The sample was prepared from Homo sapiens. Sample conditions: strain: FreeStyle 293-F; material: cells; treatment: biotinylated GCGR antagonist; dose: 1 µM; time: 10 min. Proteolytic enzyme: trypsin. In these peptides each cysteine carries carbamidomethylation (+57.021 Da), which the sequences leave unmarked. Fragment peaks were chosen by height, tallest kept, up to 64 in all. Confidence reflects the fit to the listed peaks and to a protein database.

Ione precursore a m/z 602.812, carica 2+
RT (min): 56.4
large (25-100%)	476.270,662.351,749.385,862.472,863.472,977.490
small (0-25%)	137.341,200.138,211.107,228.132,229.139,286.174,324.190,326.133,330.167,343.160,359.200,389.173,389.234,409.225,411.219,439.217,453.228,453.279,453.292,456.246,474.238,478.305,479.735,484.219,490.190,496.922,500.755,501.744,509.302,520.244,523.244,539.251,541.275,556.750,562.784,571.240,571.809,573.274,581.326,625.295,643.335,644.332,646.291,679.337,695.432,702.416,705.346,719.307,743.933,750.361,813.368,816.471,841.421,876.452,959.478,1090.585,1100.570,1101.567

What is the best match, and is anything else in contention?
NLDLSWSELK
Probability: 0.99
Other candidates: none found

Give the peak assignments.
200.14 = a2, 211.11 = b2-17, 228.13 = b2, 326.13 = b3-17, 330.17 = SEL internal, 343.16 = b3, 389.23 = y3, 439.22 = b4-17, 456.25 = b4, 476.27 = y4, 490.19 = SWSE internal, 644.33 = y5-18, 662.35 = y5, 749.39 = y6, 862.47 = y7, 863.47 = y7 M+1, 959.48 = y8-18, 977.49 = y8, 1090.59 = y9

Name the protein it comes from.
Nuclear pore complex protein Nup160 (NUP160, Q12769), residues 486 to 495.

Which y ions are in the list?
y3, y4, y5, y6, y7, y8 and y9.

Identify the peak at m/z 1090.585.
The ion observed at m/z 1090.585 is y9. It represents the last 9 residues (LDLSWSELK), charge 1+.

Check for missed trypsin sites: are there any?
Missed cleavages: none.